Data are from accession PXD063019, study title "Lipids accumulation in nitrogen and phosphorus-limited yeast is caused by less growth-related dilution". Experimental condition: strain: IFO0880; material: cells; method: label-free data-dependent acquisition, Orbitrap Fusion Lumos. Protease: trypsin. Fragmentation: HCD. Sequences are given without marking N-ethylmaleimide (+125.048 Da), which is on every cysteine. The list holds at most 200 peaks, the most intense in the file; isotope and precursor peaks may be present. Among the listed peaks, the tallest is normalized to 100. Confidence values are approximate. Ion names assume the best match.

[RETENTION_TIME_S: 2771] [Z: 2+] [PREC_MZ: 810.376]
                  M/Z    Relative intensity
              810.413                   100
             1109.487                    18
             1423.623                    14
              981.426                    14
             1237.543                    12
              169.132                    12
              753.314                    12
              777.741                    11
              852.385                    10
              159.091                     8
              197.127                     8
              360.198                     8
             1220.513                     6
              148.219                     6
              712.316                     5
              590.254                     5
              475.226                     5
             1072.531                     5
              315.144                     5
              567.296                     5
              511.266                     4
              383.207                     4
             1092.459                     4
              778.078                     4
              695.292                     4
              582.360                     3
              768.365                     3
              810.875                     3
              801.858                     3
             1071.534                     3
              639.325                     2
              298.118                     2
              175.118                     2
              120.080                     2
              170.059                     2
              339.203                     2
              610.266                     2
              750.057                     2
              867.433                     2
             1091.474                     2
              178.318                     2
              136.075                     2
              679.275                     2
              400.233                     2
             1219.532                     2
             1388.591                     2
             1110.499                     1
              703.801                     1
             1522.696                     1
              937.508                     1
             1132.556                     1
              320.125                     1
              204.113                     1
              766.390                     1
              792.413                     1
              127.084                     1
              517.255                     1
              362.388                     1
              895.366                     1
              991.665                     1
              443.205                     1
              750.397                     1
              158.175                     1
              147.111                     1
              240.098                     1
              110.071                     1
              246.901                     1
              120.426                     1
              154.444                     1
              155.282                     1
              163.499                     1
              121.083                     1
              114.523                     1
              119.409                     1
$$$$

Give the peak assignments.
{"175.118": "y1+", "360.198": "y3+", "475.226": "y4+", "590.254": "y5+", "753.314": "y6+", "852.385": "y7+", "981.426": "y8+", "1109.487": "y9+", "1237.543": "y10+", "1423.623": "y11+", "712.316": "y11++", "1522.696": "y12+", "197.127": "b2+", "383.207": "b3+", "511.266": "b4+", "639.325": "b5+", "768.365": "b6+", "867.433": "b7+", "1091.474": "y9-H2O+", "1092.459": "y9-NH3+", "1219.532": "y10-H2O+", "1220.513": "y10-NH3+", "610.266": "y10-H2O++", "703.801": "y11-NH3++", "169.132": "a2+", "801.858": "p-NH3++", "315.144": "internal WQ", "443.205": "internal WQQ", "136.075": "immonium Y", "159.091": "immonium W", "1110.499": "y9+ 13C"}

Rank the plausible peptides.
PVWQQEVYDDQGR, 99%

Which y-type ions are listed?
y1, y3, y4, y5, y6, y7, y8, y9, y10, y11 and y12.

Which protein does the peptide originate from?
BY PROTMAP: gi|472587304|gb|EMS24803.1| G-patch and DUF1604 domain containing protein [Rhodosporidium toruloides NP11] gi|647401231|emb|CDR47326.1| RHTO0S14e02190g1_1 [Rhodosporidium toruloides] (FGENESH: predicted gene_2.591, A0A0K3CED7, Rhodotorula toruloides), residues 47 to 59; the same sequence is also encoded elsewhere (other genes: 1).

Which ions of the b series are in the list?
b2, b3, b4, b5, b6 and b7.